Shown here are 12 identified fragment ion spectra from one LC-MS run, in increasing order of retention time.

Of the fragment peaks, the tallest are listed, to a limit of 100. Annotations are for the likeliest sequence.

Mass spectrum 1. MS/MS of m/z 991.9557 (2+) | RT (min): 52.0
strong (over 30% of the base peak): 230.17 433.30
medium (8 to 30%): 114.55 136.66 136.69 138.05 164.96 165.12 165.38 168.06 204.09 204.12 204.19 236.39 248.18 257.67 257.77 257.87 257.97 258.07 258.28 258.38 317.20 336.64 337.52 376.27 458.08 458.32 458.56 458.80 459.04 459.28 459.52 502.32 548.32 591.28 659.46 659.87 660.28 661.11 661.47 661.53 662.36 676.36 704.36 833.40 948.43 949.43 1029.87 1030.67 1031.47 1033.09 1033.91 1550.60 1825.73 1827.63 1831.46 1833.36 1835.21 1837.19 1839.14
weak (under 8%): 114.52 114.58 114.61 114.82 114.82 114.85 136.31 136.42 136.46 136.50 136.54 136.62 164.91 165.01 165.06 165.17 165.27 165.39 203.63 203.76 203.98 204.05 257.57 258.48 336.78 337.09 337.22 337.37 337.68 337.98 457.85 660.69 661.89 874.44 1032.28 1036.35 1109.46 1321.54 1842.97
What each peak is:
  230.17 tag ion
  317.20 b1+
  376.27 y1+
  433.30 y2+
  548.32 y3+
  591.28 b3+
  662.36 y4+
  676.36 a4+
  704.36 b4+
  833.40 b5+
  874.44 y6+
  948.43 b6+
  949.43 b6+ M+1
Rank 1: [+229.1629]-SC[+57.0215]NIEDC[+57.0215]PDNN[+0.9840]GK[+229.1629] as its M+1 isotope
Match confidence: very likely, 90%
Protein's organism: Mus musculus; Precursor neutral mass: 1981.897 Da (M+1 peak)

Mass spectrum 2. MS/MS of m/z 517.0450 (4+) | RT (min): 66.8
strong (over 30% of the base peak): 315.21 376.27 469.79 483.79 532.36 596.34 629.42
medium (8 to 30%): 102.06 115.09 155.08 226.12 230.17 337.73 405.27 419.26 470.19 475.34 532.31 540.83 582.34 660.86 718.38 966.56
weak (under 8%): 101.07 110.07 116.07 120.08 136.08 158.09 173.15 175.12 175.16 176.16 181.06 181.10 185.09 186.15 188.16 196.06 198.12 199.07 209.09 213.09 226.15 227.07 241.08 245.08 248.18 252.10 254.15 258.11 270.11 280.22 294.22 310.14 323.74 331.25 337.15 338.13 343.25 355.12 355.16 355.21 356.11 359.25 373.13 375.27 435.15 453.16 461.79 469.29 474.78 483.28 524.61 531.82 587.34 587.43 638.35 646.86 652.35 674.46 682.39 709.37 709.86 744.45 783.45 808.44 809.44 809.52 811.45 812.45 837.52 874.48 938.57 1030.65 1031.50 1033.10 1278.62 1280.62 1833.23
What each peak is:
  101.07 Q immonium
  102.06 E immonium
  136.08 Y immonium
  155.08 int(PG)
  185.09 int(DP-CO)
  198.12 int(PQ-CO)
  213.09 int(DP)
  226.12 int(PQ)
  227.07 int(ED-H2O)
  230.17 tag ion
  245.08 int(ED)
  254.15 int(PGV)
  258.11 int(QE)
  270.11 int(DPG)
  294.22 b1++
  315.21 y4++
  337.15 int(EPQ-H2O)
  337.73 b2++
  355.12 int(QED-H2O)
  355.16 int(EPQ)
  359.25 y1-NH3+
  373.13 int(QED)
  376.27 y1+
  419.26 b3++
  470.19 int(PQED)
  474.78 b4-H2O++
  475.34 y2+
  483.79 b4++
  532.31 b5++
  532.36 y3+
  587.34 b6-H2O++
  587.43 b1+
  596.34 b6++
  629.42 y4+
  652.35 b7-NH3++
  660.86 b7++
  674.46 b2+
  709.37 b8-H2O++
  709.86 b8-NH3++
  718.38 b8++
  744.45 y5+
  809.52 a3+
  837.52 b3+
  938.57 a4+
  966.56 b4+
Rank 1: [+229.1629]-K[+229.1629]SYEPQEDPGVK[+229.1629] as its M+1 isotope
Match confidence: near certain, 99%
Protein's organism: Mus musculus; Precursor neutral mass: 2064.151 Da (M+1 peak)

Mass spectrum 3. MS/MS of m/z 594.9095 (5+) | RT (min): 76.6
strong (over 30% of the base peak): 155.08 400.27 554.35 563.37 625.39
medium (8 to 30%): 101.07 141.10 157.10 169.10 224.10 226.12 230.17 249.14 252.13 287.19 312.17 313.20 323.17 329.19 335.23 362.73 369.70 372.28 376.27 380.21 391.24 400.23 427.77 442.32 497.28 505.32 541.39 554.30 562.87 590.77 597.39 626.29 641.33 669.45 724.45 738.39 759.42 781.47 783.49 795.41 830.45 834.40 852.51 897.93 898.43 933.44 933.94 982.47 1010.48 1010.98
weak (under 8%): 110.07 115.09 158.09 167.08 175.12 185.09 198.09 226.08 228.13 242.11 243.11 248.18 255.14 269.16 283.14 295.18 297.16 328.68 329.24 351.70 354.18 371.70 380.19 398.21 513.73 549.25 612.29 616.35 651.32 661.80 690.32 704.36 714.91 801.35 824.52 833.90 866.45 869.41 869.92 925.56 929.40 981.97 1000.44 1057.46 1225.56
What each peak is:
  141.10 int(AP-CO)
  155.08 int(PG)
  157.10 int(VG)
  158.09 y1-NH3+
  167.08 int(PS-H2O)
  169.10 int(AP)
  175.12 y1+
  185.09 int(PS)
  224.10 int(GPS-H2O)
  226.12 int(PGA)
  228.13 int(GAV)
  230.17 tag ion
  242.11 int(GPS)
  249.14 y5++
  252.13 int(PGP)
  255.14 y2-NH3+
  283.14 int(GAPG)
  287.19 b1+
  297.16 int(PAGA)
  312.17 y3-NH3+
  323.17 int(APGP)
  329.19 y3+
  369.70 y8++
  372.28 a2+
  380.19 int(PGPAG)
  398.21 y9++
  400.23 y4+
  400.27 b2+
  497.28 y5+
  554.30 y6+
  554.35 b4+
  597.39 a5+
  625.39 b5+
  641.33 y7+
  704.36 y16++
  724.45 b6+
  738.39 y8+
  781.47 b7+
  795.41 y9+
  824.52 a8+
  833.90 y19++
  834.40 y19++ M+1
  852.51 b8+
  866.45 y10+
  869.41 y20++
  869.92 y20++ M+1
  897.93 y21++
  898.43 y21++ M+1
  933.44 y22++
  933.94 y22++ M+1
  981.97 y23++
  982.47 y23++ M+1
  1010.48 y24++
  1010.98 y24++ M+1
Rank 1: [+229.1629]-GIPGAVGAPGPAGASGDRGEAGAAGPSGPAGPR as its M+2 isotope
Match confidence: near certain, 99%
Protein's organism: Mus musculus; Precursor neutral mass: 2969.511 Da (M+2 peak)

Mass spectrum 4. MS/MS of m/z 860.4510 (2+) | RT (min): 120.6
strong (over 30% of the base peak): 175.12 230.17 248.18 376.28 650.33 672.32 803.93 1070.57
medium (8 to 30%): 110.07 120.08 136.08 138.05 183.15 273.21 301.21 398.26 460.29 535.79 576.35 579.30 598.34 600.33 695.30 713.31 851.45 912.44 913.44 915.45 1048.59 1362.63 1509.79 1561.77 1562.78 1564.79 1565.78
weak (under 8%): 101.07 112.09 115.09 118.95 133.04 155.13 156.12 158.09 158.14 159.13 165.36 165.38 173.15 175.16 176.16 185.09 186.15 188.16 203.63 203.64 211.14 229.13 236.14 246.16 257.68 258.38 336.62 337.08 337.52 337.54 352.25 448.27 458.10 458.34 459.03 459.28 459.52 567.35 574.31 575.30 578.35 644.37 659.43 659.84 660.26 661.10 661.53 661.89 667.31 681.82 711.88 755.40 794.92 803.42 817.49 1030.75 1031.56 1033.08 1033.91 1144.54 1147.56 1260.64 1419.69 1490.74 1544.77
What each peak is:
  120.08 F immonium
  230.17 tag ion
  273.21 a1+
  301.21 b1+
  376.28 y1+
  448.27 b2+
  576.35 y3+
  672.32 b4+
  1031.56 y7-NH3+
  1048.59 y7+
  1144.54 b8+
  1419.69 y10+
Rank 1: [+229.1629]-AFSDPFVEAEK[+229.1629] and a sodium ion in place of a proton (+21.982 Da), position not fixed by the fragments
Match confidence: very likely, 90%
Protein's organism: Mus musculus; Precursor neutral mass: 1718.887 Da

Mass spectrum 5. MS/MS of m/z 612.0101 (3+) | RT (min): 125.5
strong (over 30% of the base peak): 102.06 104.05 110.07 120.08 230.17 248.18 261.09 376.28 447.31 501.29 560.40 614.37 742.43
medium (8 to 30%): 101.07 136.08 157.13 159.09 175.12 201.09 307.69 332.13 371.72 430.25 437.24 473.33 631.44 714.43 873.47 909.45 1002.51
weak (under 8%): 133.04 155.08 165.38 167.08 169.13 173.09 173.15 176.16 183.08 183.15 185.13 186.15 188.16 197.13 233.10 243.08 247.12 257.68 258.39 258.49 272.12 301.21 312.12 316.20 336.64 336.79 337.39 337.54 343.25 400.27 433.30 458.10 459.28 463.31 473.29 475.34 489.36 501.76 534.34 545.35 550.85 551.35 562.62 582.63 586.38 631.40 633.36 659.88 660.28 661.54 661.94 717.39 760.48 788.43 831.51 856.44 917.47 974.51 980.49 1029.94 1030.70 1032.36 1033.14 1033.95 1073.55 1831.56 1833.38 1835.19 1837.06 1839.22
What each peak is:
  101.07 Q immonium
  102.06 E immonium
  104.05 M immonium
  157.13 int(AL-CO)
  173.09 int(EA-CO)
  183.08 int(EA-H2O)
  185.13 int(AL)
  201.09 int(EA)
  230.17 tag ion
  233.10 int(ME-CO)
  243.08 int(ME-H2O)
  261.09 int(ME)
  272.12 int(AEA)
  301.21 b1+
  332.13 int(MEA)
  376.28 y1+
  430.25 b2+
  447.31 y2+
  473.29 a3+
  501.29 b3+
  560.40 y3+
  586.38 a4+
  614.37 b4+
  631.44 y4+
  714.43 a5+
  742.43 b5+
  760.48 y5+
  831.51 y6+
  856.44 b6-NH3+
  873.47 b6+
  974.51 a7+
  1002.51 b7+
  1073.55 b8+
Rank 1: [+229.1629]-AEALQMEAEALAK[+229.1629] as its M+1 isotope
Match confidence: near certain, 99%
Protein's organism: Mus musculus; Precursor neutral mass: 1833.008 Da (M+1 peak)

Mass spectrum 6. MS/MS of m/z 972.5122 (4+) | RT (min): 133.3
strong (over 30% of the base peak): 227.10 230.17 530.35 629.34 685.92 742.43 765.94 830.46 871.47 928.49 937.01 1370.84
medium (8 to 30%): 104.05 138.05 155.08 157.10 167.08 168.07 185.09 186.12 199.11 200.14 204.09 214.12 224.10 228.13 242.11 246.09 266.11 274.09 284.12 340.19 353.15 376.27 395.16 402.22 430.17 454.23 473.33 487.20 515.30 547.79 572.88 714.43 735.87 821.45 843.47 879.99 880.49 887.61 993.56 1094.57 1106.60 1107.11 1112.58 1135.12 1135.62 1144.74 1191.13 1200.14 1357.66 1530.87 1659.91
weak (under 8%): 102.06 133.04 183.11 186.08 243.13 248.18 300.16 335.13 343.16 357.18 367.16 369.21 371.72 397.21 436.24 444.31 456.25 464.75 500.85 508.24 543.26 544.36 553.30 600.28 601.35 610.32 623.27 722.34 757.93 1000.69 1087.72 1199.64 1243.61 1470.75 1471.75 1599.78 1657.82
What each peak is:
  102.06 E immonium
  104.05 M immonium
  133.04 C(cam) immonium
  155.08 int(GP)
  157.10 int(PS-CO)
  167.08 int(PS-H2O)
  185.09 int(PS)
  186.12 int(NV-CO)
  199.11 int(PE-CO)
  200.14 int(IN-CO)
  214.12 int(NV)
  224.10 int(GPS-H2O)
  227.10 int(PE)
  228.13 int(IN)
  230.17 tag ion
  242.11 int(GPS)
  243.13 int(IE)
  246.09 int(MN)
  266.11 int(EGP-H2O)
  284.12 int(EGP)
  300.16 int(IEG)
  343.16 int(DIN)
  357.18 int(NIE)
  376.27 y1+
  397.21 int(IEGP)
  402.22 b2+
  430.17 int(PSMN)
  444.31 y4++
  456.25 int(DINI)
  473.33 y2+
  500.85 y5++
  515.30 b3+
  530.35 y3+
  543.26 int(PSMNI)
  544.36 y6++
  572.88 y7++
  601.35 a4+
  629.34 b4+
  685.92 y9++
  714.43 a5+
  742.43 b5+
  765.94 y10++
  821.45 y11-H2O++
  830.46 y11++
  843.47 a6+
  871.47 b6+
  879.99 y12++
  880.49 y12++ M+1
  887.61 y4+
  928.49 b7+
  937.01 y13++
  993.56 y14++
  1000.69 y5+
  1087.72 y6+
  1094.57 b9-H2O+
  1112.58 b9+
  1144.74 y7+
  1243.61 b10+
  1357.66 b11+
  1370.84 y9+
  1470.75 b12+
  1471.75 b12+ M+1
  1530.87 y10+
  1599.78 b13+
  1659.91 y11+
Rank 1: [+229.1629]-GDINIEGPSMNIEGP[+15.9949]ELNVEC[+57.0215]PEGSLK[+229.1629]GPK[+229.1629] as its M+3 isotope
Match confidence: very likely, 90%
Alternatives: [+229.1629]-GDINIEGPSM[+15.9949]NIEGPELNVEC[+57.0215]PEGSLK[+229.1629]GPK[+229.1629] as its M+3 isotope (long shot, 5%)
Protein's organism: Mus musculus; Precursor neutral mass: 3886.020 Da (M+3 peak)

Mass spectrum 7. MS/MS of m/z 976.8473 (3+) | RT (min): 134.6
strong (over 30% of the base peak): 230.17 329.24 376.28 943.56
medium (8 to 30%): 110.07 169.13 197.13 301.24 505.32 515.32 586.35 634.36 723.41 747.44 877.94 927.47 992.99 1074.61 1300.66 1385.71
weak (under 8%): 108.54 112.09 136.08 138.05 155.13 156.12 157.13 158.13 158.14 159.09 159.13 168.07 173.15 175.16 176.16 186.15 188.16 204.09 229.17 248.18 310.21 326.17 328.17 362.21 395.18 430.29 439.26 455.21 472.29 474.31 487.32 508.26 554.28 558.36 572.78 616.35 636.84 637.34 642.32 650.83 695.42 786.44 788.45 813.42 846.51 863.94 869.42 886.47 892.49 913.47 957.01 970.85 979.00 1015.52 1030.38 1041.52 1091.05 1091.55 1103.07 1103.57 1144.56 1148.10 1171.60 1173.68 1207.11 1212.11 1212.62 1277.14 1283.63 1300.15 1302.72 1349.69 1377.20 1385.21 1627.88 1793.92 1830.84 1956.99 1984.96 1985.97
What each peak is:
  110.07 H immonium
  112.09 R-NH3 immonium
  136.08 Y immonium
  159.09 W immonium
  169.13 int(PV-CO)
  197.13 int(PV)
  230.17 tag ion
  301.24 a1+
  310.21 int(PVL)
  326.17 int(PVE)
  328.17 int(VMP)
  329.24 b1+
  362.21 b4++
  376.28 y1+
  395.18 int(WAH)
  439.26 int(PVLE)
  455.21 int(PVEE)
  472.29 y6++
  487.32 a2+
  505.32 y2+
  508.26 b6++
  515.32 b2+
  554.28 int(PVEEV)
  558.36 a3+
  572.78 b7++
  586.35 b3+
  616.35 y3-H2O+
  634.36 y3+
  642.32 b8-NH3++
  650.83 b8++
  695.42 a4+
  723.41 b4+
  747.44 y4+
  813.42 b11++
  846.51 y5+
  869.42 b12-NH3++
  877.94 b12++
  886.47 b5+
  892.49 y13++
  927.47 b13++
  943.56 y6+
  957.01 y14++
  970.85 prec-NH3+++
  992.99 b14++
  1015.52 b6+
  1041.52 b15++
  1074.61 y7+
  1091.05 b16++
  1091.55 b16++ M+1
  1103.07 y16++
  1103.57 y16++ M+1
  1144.56 b7+
  1171.60 y17++
  1173.68 y8+
  1207.11 y18++
  1212.11 b18++
  1212.62 b18++ M+1
  1283.63 b8-NH3+
  1300.15 y19++
  1300.66 b8+
  1302.72 y9+
  1627.88 y12+
  1956.99 a14+
  1984.96 b14+
  1985.97 b14+ M+1
Rank 1: [+229.1629]-VWAHYEERPVEEVMPVLEEK[+229.1629] as its M+1 isotope
Match confidence: near certain, 99%
Protein's organism: Mus musculus; Precursor neutral mass: 2927.520 Da (M+1 peak)

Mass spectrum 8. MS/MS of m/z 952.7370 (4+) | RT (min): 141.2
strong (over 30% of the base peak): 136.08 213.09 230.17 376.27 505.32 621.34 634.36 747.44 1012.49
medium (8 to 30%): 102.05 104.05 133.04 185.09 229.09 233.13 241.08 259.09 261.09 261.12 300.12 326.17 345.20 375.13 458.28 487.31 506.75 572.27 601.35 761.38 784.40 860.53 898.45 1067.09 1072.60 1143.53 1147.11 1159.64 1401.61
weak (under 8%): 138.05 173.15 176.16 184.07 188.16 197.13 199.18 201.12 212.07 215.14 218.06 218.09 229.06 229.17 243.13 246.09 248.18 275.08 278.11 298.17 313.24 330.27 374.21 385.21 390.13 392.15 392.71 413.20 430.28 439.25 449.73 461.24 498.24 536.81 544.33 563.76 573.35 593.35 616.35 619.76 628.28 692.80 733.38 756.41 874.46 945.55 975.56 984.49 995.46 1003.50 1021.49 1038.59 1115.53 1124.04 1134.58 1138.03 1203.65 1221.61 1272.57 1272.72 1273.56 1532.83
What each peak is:
  102.05 E immonium
  104.05 M immonium
  133.04 C(cam) immonium
  136.08 Y immonium
  185.09 int(SP)
  201.12 int(LS)
  213.09 int(PD)
  215.14 int(EI-CO)
  218.06 int(C[+57.0215]G)
  218.09 int(NM-CO)
  229.09 int(NN)
  230.17 tag ion
  233.13 int(PY-CO)
  241.08 int(EE-H2O)
  243.13 int(EI)
  246.09 int(NM)
  259.09 int(EE)
  261.09 int(ME)
  261.12 int(PY)
  275.08 int(C[+57.0215]GG)
  278.11 int(YN)
  298.17 int(LSP)
  300.12 int(SPD)
  326.17 int(PDI)
  345.20 b1+
  374.21 int(PYL)
  375.13 int(NME)
  376.27 y1+
  390.13 int(MEE)
  392.15 int(YNN)
  413.20 int(LSPD)
  430.28 a2+
  439.25 int(PDIL)
  458.28 b2+
  461.24 int(PYLS)
  487.31 y2-H2O+
  505.32 y2+
  536.81 y7++
  544.33 int(GEK[+229.1629])
  593.35 a3+
  601.35 int(GGEK[+229.1629])
  616.35 y3-H2O+
  621.34 b3+
  634.36 y3+
  747.44 y4+
  756.41 a4+
  784.40 b4+
  860.53 y5+
  898.45 b5+
  945.55 y12++
  975.56 y6+
  984.49 a6+
  995.46 b6-NH3+
  1012.49 b6+
  1038.59 y14++
  1067.09 y15++
  1072.60 y7+
  1115.53 a7+
  1138.03 b15++
  1143.53 b7+
  1147.11 y16++
  1159.64 y8+
  1203.65 y17++
  1272.57 b8+
  1272.72 y9+
  1401.61 b9+
  1532.83 y11+
Rank 1: [+229.1629]-DIYYNNMEEIC[+57.0215]GGEK[+229.1629]PYLSPDILEEK[+229.1629] as its M+1 isotope
Match confidence: near certain, 99%
Protein's organism: Mus musculus; Precursor neutral mass: 3806.919 Da (M+1 peak)

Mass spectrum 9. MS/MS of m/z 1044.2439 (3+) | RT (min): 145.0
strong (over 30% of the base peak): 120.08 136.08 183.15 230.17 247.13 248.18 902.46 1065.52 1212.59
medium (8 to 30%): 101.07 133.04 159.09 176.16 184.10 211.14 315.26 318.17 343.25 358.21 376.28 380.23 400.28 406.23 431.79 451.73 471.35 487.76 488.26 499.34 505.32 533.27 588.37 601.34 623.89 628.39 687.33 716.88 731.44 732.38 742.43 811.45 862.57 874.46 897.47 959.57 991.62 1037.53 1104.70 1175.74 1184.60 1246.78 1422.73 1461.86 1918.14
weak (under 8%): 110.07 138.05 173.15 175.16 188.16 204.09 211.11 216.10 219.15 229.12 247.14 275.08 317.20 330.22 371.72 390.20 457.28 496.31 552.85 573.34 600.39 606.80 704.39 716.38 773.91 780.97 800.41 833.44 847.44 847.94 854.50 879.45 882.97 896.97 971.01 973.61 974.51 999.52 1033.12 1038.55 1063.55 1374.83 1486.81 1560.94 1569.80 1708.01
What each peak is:
  101.07 Q immonium
  120.08 F immonium
  133.04 C(cam) immonium
  136.08 Y immonium
  183.15 int(PI-CO)
  211.11 int(VE-H2O)
  211.14 int(PI)
  216.10 int(SQ)
  219.15 int(FV-CO)
  229.12 int(VE)
  230.17 tag ion
  247.14 int(FV)
  275.08 int(NC[+57.0215])
  315.26 a1+
  343.25 b1+
  358.21 int(FPI)
  376.28 y1+
  400.28 b2+
  431.79 y3++
  457.28 int(PIFV)
  471.35 a3+
  496.31 y4++
  499.34 b3+
  505.32 y2+
  552.85 y5++
  588.37 y6++
  600.39 a4+
  623.89 y7++
  628.39 b4+
  731.44 y9++
  742.43 b5+
  780.97 y10++
  854.50 y11++
  862.57 y3+
  874.46 a6+
  902.46 b6+
  959.57 y13++
  973.61 y4-H2O+
  991.62 y4+
  1037.53 a7+
  1065.52 b7+
  1104.70 y5+
  1175.74 y6+
  1184.60 a8+
  1212.59 b8+
  1246.78 y7+
  1374.83 y8+
  1422.73 b10+
  1461.86 y9+
  1560.94 y10+
  1569.80 b11+
  1708.01 y11+
  1918.14 y13+
Rank 1: [+229.1629]-LGVENC[+57.0215]YFPIFVSQAALEK[+229.1629]EK[+229.1629] as its M+1 isotope
Match confidence: near certain, 99%
Protein's organism: Mus musculus; Precursor neutral mass: 3129.710 Da (M+1 peak)

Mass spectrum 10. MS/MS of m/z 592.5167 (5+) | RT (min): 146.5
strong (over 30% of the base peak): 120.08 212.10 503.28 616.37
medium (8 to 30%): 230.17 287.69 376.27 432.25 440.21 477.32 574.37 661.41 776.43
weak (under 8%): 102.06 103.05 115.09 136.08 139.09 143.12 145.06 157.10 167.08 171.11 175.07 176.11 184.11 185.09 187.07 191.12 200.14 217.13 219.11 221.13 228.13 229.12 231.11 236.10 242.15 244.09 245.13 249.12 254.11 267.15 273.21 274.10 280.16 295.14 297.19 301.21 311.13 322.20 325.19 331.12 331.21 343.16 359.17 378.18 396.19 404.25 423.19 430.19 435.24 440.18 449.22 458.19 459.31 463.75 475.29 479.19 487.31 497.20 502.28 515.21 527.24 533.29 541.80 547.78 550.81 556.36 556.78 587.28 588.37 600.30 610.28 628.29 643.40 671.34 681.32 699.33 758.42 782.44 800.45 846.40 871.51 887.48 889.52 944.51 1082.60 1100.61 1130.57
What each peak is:
  102.06 E immonium
  120.08 F immonium
  143.12 int(GL-CO)
  145.06 int(SG)
  157.10 int(PS-CO)
  167.08 int(PS-H2O)
  171.11 int(GL)
  175.07 int(SS)
  184.11 int(PN-CO)
  185.09 int(PS)
  187.07 int(GE)
  191.12 int(AF-CO)
  200.14 int(NI-CO)
  212.10 int(PN)
  217.13 int(FP-CO)
  219.11 int(AF)
  221.13 int(FT-CO)
  228.13 int(NI)
  229.12 int(ID)
  230.17 tag ion
  231.11 int(FT-H2O)
  242.15 int(GLA)
  244.09 int(GEG)
  245.13 int(FP)
  249.12 int(FT)
  267.15 int(FF-CO)
  273.21 a1+
  274.10 int(SGE)
  287.69 y3++
  295.14 int(FF)
  301.21 b1+
  322.20 y4-H2O++
  325.19 int(PNI)
  331.12 int(SGEG)
  331.21 y4++
  343.16 int(NID)
  359.17 int(FPN)
  376.27 y1+
  378.18 int(FFT-H2O)
  396.19 int(FFT)
  404.25 a2+
  430.19 int(NIDS)
  432.25 b2+
  440.21 int(PNID)
  458.19 int(PSSGE)
  459.31 y2-H2O+
  475.29 a3+
  477.32 y2+
  503.28 b3+
  515.21 int(PSSGEG)
  527.24 int(PNIDS)
  541.80 y8-H2O++
  550.81 y8++
  556.36 y3-H2O+
  574.37 y3+
  588.37 a4+
  616.37 b4+
  643.40 y4-H2O+
  661.41 y4+
  758.42 y5-H2O+
  776.43 y5+
  782.44 b6-H2O+
  800.45 b6+
  871.51 y6-H2O+
  887.48 b7+
  889.52 y6+
  944.51 b8+
  1082.60 y8-H2O+
  1100.61 y8+
  1130.57 b10+
Rank 1: [+229.1629]-AMALPSSGEGLAFFTFPNIDSPTK[+229.1629] as its M+2 isotope
Match confidence: near certain, 99%
Protein's organism: Mus musculus; Precursor neutral mass: 2957.547 Da (M+2 peak)

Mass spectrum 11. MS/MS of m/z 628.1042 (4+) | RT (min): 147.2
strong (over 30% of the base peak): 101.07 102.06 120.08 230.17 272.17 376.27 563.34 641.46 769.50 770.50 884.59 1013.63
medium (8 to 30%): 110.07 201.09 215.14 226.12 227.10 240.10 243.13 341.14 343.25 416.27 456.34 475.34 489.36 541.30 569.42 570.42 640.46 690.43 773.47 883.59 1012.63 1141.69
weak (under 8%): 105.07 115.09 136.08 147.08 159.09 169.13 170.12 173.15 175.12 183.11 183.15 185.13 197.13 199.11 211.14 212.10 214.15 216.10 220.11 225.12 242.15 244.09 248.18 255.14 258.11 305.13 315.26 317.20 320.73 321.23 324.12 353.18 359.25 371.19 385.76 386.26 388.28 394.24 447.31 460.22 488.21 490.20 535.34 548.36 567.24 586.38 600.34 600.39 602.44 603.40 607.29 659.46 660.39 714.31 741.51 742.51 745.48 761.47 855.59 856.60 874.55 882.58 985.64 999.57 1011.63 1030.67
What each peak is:
  101.07 Q immonium
  102.06 E immonium
  120.08 F immonium
  230.17 tag ion
  317.20 b1+
  341.14 int(PQD)
  359.25 y1-NH3+
  376.27 y1+
  388.28 a2+
  416.27 b2+
  475.34 y2+
  488.21 int(PQDF)
  535.34 a3+
  563.34 b3+
  567.24 int(PEPQD)
  586.38 y3-NH3+
  603.40 y3+
  660.39 b4+
  690.43 y4+
  714.31 int(PEPQDF)
  745.48 a5+
  761.47 y5+
  773.47 b5+
  874.55 y6+
  999.57 b7+
Rank 1: [+229.1629]-SVFPLPEPQDFFLASQVK[+229.1629] as its M+2 isotope
Match confidence: near certain, 98%
Protein's organism: Mus musculus; Precursor neutral mass: 2508.388 Da (M+2 peak)

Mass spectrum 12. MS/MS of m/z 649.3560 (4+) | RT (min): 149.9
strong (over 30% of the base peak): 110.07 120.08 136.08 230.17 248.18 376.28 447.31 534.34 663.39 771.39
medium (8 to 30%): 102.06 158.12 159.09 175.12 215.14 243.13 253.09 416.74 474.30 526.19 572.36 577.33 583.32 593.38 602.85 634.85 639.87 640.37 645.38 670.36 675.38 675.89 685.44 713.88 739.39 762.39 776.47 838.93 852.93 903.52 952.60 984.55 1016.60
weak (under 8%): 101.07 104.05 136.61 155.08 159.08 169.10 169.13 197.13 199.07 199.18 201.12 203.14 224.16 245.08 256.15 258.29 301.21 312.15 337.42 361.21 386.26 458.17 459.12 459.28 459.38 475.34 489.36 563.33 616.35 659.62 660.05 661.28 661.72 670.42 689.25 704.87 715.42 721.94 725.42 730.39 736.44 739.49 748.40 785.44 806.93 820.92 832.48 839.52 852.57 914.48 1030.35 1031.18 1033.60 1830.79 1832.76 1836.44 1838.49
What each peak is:
  102.06 E immonium
  104.05 M immonium
  110.07 H immonium
  136.08 Y immonium
  159.08 int(GT)
  197.13 int(TL-H2O)
  215.14 int(TL)
  224.16 y2++
  230.17 tag ion
  243.13 int(LE)
  253.09 int(HD)
  301.21 b1+
  376.28 y1+
  447.31 y2+
  459.28 b3+
  534.34 y3+
  572.36 b4+
  577.33 b9++
  634.85 b10++
  645.38 y4-H2O+
  663.39 y4+
  670.36 b11++
  685.44 b5+
  704.87 b12-H2O++
  713.88 b12++
  762.39 b13-H2O++
  771.39 b13++
  776.47 y5+
  832.48 b6+
  839.52 b7-CH4SO+
  852.93 b14++
  903.52 b7+
  952.60 b8-CH4SO+
  1016.60 b8+
Rank 1: [+229.1629]-AGTLIM[+15.9949]ALHDASDYLLESAK[+229.1629] as its M+1 isotope
Match confidence: near certain, 99%
Protein's organism: Mus musculus; Precursor neutral mass: 2593.395 Da (M+1 peak)

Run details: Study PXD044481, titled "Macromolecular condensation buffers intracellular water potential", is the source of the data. Sample source (organism): Mus musculus. Experimental condition: material: primary lung fibroblasts; tmt channels: control, hypoosmotic, hyperosmotic, low temperature, high temperature (duplicates) mixed in one run. Cleavage enzyme: trypsin. Mass spectrometer: Q Exactive. Fragmentation method: HCD.